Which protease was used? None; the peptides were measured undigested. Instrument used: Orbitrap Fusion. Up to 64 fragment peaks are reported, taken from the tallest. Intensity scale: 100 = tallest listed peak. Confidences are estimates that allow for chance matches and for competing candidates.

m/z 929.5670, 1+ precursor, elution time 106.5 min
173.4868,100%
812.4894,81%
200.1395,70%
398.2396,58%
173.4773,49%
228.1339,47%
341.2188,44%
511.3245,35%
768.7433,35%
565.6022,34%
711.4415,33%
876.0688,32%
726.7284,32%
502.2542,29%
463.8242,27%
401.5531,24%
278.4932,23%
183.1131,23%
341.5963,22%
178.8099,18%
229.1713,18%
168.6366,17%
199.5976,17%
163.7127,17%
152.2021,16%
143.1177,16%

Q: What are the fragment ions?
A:
ion	m/z
a2	200.1395
b2	228.1339
b3	341.2188
b4	398.2396
b5	511.3245
b7	711.4415
b8	812.4894

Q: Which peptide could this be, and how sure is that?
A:
1) NLLGISLTV, 0.98

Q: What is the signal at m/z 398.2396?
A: m/z 398.2396 corresponds to b4, i.e. the first 4 residues (NLLG), charge 1+.

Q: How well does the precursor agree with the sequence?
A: We calculate m/z 929.5666, so the error is +0.4 ppm.

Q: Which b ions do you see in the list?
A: b2, b3, b4, b5, b7 and b8.

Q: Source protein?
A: Glycerol-3-phosphate acyltransferase 4 (GPAT4, Q86UL3), residues 13 to 21.